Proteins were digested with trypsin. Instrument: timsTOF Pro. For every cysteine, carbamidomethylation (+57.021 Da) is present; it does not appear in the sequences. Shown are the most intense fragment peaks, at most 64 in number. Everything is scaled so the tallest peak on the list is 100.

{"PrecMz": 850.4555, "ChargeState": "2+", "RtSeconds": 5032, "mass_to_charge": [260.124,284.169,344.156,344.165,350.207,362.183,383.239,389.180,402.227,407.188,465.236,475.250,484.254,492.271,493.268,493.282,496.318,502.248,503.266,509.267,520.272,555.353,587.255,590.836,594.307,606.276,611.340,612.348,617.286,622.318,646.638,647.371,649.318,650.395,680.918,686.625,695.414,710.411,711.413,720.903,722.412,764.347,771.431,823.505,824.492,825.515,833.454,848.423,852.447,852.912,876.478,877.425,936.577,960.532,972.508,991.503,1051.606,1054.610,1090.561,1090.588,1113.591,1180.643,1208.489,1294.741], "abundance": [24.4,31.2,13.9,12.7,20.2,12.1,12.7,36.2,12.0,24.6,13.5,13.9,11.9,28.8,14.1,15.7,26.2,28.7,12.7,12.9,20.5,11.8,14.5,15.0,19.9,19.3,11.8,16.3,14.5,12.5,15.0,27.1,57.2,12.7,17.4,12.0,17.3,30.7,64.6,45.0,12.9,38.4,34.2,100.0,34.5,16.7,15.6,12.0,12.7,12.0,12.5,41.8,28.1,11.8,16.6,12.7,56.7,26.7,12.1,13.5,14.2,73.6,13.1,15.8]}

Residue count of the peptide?
15 residues long.

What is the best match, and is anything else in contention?
SATFLEDIIVDLVHK (0.99)

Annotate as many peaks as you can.
  260.124 b3
  284.169 y2
  383.239 y3
  389.180 b4-H2O
  407.188 b4
  496.318 y4
  520.272 b5
  590.836 y10²⁺
  611.340 y5
  647.371 y11²⁺
  649.318 b6
  710.411 y6
  720.903 y12²⁺
  764.347 b7
  771.431 y13²⁺
  823.505 y7
  877.425 b8
  936.577 y8
  972.508 b9-H2O
  1051.606 y9
  1180.643 y10

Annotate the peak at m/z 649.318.
m/z 649.318 is assigned as b6, that is, the first 6 residues (SATFLE), charge 1+.

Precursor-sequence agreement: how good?
Compared with the calculated m/z (850.4669), the error amounts to -13.4 ppm.